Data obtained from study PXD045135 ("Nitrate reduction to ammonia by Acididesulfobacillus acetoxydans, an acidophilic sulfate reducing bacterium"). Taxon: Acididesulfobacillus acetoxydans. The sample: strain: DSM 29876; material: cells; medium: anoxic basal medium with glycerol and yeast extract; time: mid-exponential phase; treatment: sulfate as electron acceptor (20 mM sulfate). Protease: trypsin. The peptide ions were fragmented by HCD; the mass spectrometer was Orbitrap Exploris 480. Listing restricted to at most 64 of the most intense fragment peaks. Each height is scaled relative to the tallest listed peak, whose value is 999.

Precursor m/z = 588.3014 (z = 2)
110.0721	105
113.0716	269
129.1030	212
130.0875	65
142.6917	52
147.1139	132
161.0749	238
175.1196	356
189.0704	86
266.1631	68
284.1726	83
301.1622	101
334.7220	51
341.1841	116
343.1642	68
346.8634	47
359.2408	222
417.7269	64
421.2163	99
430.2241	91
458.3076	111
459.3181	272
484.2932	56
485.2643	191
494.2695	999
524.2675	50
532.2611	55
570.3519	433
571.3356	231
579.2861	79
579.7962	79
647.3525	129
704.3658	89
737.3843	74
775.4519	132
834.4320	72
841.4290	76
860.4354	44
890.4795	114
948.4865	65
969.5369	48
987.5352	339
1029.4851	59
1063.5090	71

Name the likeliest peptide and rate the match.
GMPDKYTVHK [secure]

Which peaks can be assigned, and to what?
immonium H: 110.0721
y1-H2O: 129.1030
y1-NH3: 130.0875
y1: 147.1139
a2: 161.0749
b2: 189.0704
y2-H2O: 266.1631
y2: 284.1726
int PDK: 341.1841
y4: 484.2932
y8-H2O(2+): 485.2643
y8(2+): 494.2695
y5: 647.3525
int PDKYTV: 704.3658
y6: 775.4519
y7: 890.4795
y8: 987.5352
b9: 1029.4851

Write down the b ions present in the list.
b2 and b9.

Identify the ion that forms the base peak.
At m/z 494.2695: y8(2+), corresponding to the last 8 residues (PDKYTVHK), charge 2+.

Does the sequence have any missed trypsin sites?
n = 1; after K5.

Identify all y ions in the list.
y1, y2, y4, y5, y6, y7 and y8.